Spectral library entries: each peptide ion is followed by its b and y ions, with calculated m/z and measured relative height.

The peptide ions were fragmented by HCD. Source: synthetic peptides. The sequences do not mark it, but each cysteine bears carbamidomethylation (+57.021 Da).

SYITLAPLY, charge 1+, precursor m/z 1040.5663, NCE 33
182.081 3 y1
251.103 46 b2
295.165 27 y2
364.187 27 b3
392.218 100 y3
463.255 34 y4
465.234 46 b4
578.318 15 b5
649.356 14 b6
746.408 2 b7

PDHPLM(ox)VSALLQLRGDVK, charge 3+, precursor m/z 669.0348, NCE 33
147.113 100 y1
213.087 29 b2
246.181 90 y2
350.146 62 b3
354.163 17 b6^2+
659.845 15 b12^2+
687.415 24 y6
723.411 15 y13^2+
794.437 8 b14^2+
828.479 69 y15^2+
880.462 40 b16^2+
928.557 33 y8
954.522 13 y17^2+
964.456 20 b9
1041.641 19 y9
1077.540 19 b10
1112.679 9 y10
1199.711 15 y11

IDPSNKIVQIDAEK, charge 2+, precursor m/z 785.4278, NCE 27
147.113 2 y1
229.118 1 b2
276.155 1 y2
347.193 4 y3
462.219 3 y4
498.280 1 b9^2+
522.308 1 y9^2+
527.246 1 b5
575.304 1 y5
579.330 1 y10^2+
622.846 1 y11^2+
647.854 1 b12^2+
655.341 1 b6
671.372 100 y12^2+
703.362 3 y6
728.886 6 y13^2+
768.425 2 b7
802.430 7 y7
867.493 2 b8
915.515 6 y8
995.552 2 b9
1043.609 1 y9
1108.636 1 b10
1157.652 1 y10
1223.663 2 b11
1244.684 1 y11
1294.700 1 b12
1341.737 1 y12
1423.743 1 b13

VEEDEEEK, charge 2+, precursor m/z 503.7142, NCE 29
229.118 53 b2
276.155 11 y2
534.241 12 y4
649.268 14 y5
778.310 100 y6
907.353 82 y7

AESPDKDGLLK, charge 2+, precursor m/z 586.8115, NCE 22
147.113 10 y1
201.087 14 b2
260.197 5 y2
288.119 10 b3
430.302 9 y4
443.256 16 y8^2+
486.772 100 y9^2+
500.199 1 b5
513.759 1 b10^2+
545.329 2 y5
551.293 4 y10^2+
673.424 4 y6
743.321 6 b7
788.451 1 y7
885.504 16 y8
913.426 5 b9
972.536 12 y9
1026.510 10 b10

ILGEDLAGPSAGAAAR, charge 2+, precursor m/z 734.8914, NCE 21
175.119 5 y1
227.175 10 b2
284.197 7 b3
413.239 8 b4
445.252 8 y5
528.266 22 b5
621.807 32 y14^2+
641.350 14 b6
678.349 16 y15^2+
700.374 41 y8
712.388 43 b7
757.395 100 y9
769.409 18 b8
828.432 70 y10
941.516 7 y11
1056.543 14 y12
1242.607 25 y14

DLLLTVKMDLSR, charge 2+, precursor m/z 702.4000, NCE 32
175.119 11 y1
229.118 78 b2
262.151 3 y2
342.202 70 b3
375.235 26 y3
424.737 3 y7^2+
455.286 11 b4
475.260 20 y8^2+
490.262 9 y4
531.802 34 y9^2+
556.334 7 b5
588.344 31 y10^2+
621.302 34 y5
644.886 9 y11^2+
655.403 1 b6
749.397 58 y6
848.466 44 y7
914.538 2 b8
949.514 100 y8
1029.565 5 b9
1062.598 47 y9
1175.682 10 y10

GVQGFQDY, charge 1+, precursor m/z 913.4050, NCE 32
157.097 49 b2
182.081 94 y1
285.156 65 b3
297.108 16 y2
342.177 100 b4
425.167 37 y3
489.246 32 b5
617.304 8 b6
732.331 6 b7
757.315 5 y6

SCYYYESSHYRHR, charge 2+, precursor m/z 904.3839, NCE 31
175.119 100 y1
248.070 43 b2
312.178 36 y2
411.133 42 b3
471.736 44 y7^2+
536.258 11 y8^2+
574.197 16 b4
617.789 10 y9^2+
699.321 20 y10^2+
780.853 17 y11^2+
866.303 8 b6
942.465 15 y7
1071.508 8 y8
1496.590 21 b11
1633.649 48 b12

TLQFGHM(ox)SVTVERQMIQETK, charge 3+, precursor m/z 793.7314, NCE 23
147.113 15 y1
215.139 26 b2
248.160 54 y2
343.198 42 b3
848.424 21 y14^2+
916.953 17 y15^2+
945.464 73 y16^2+
1018.998 100 y17^2+
1066.517 71 b18^2+
1083.028 47 y18^2+
1118.530 47 b10

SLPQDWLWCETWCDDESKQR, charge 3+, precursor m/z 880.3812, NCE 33
175.119 24 y1
201.123 23 b2
303.178 18 y2
381.691 8 y6^2+
431.272 7 y3
439.204 3 y7^2+
518.305 30 y4
519.219 21 y8^2+
647.347 37 y5
662.783 15 y10^2+
727.304 13 y11^2+
762.374 36 y6
807.320 47 y12^2+
877.401 56 y7
900.359 55 y13^2+
956.901 35 y14^2+
1037.432 100 y8
1049.941 23 y15^2+
1107.454 25 y16^2+
1171.484 9 y17^2+
1220.010 25 y18^2+
1223.511 50 y9
1324.559 29 y10
1453.601 18 y11
1613.632 14 y12
1799.711 4 y13

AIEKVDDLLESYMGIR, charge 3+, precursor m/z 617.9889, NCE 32
175.119 21 y1
185.128 10 b2
288.203 4 y2
314.171 2 b3
320.168 6 y5^2+
345.224 37 y3
386.198 3 b7^2+
442.740 2 b8^2+
476.265 47 y4
499.282 2 b9^2+
541.334 6 b5
639.328 32 y5
656.361 7 b6
726.360 100 y6
771.388 43 b7
855.403 95 y7
884.472 69 b8
968.487 14 y8
997.556 15 b9

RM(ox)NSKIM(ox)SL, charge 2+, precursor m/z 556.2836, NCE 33
132.102 15 y1
219.134 46 y2
304.144 5 b2
317.160 8 b5^2+
366.169 58 y3
373.703 26 b6^2+
418.187 9 b3
447.220 53 b7^2+
479.253 7 y4
490.736 31 b8^2+
505.219 21 b4
607.348 6 y5
633.314 72 b5
746.398 100 b6
893.433 9 b7